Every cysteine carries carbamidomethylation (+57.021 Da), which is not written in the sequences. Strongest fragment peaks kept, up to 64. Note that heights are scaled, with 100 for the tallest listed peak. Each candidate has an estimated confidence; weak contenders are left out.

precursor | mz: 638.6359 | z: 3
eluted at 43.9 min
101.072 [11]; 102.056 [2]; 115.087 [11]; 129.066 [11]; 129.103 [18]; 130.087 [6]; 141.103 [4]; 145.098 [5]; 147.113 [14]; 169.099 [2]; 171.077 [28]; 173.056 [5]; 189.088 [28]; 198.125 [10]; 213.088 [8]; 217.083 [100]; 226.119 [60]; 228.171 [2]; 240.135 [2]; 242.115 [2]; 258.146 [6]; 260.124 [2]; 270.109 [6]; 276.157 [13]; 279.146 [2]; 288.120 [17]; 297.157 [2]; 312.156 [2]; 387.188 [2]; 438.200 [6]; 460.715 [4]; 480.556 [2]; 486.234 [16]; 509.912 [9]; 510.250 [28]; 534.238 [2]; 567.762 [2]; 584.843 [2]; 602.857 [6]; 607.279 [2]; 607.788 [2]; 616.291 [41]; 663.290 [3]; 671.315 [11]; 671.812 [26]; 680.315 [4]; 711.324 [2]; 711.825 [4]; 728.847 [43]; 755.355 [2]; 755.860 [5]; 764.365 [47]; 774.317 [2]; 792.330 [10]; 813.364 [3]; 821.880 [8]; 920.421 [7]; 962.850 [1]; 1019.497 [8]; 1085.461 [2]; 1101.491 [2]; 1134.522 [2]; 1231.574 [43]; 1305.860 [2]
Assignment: (ac)-KTDAPQPDVKEEEEEK
Posterior probability: 0.85
Other contenders: K(ac)TDAPQPDVKEEEEEK - 0.05
Same sequence; the site is what is uncertain.
Molecular formula: C80H128N20O34 | Backbone bonds with an ion: 14 of 15 | Source protein: Calnexin (CANX, P27824) | Stretches of unproven order: K1-T2
Peak identities under the best match: 217.083 is int(TD), 226.119 is int(PQ), 764.365 is y13++, 1231.574 is y10, 728.847 is y12++, 616.291 is y10++, 189.088 is int(TD-CO), 510.250 is y8++, 671.812 is y11-NH3++, 129.103 is y1-H2O, 288.120 is int(TDA), 147.113 is y1, 276.157 is y2, 671.315 is y11-H2O++, 101.072 is imm Q, 198.125 is int(PQ-CO), 792.330 is y6, 509.912 is y13+++, 821.880 is y14++, 213.088 is int(PD), 1019.497 is y8, 920.421 is y7, 130.087 is y1-NH3, 270.109 is int(TDA-H2O), 438.200 is int(PQPD), 258.146 is y2-H2O, 755.860 is y13-NH3++, 141.103 is int(AP-CO), 460.715 is y7++, 680.315 is y11++, 813.364 is y14-NH3++, 663.290 is y5, 1134.522 is y9, 312.156 is int(PDV), 169.099 is int(AP), 534.238 is y4, 102.056 is imm E, 774.317 is y6-H2O, 228.171 is int(VK), 387.188 is b3, 607.279 is y10-H2O++, 567.762 is y9++, 755.355 is b13++, 297.157 is int(APQ)

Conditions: Source species: Homo sapiens. Sample details: method: Q Exactive, LC-MS/MS. Enzyme: trypsin. Fragmentation method: HCD.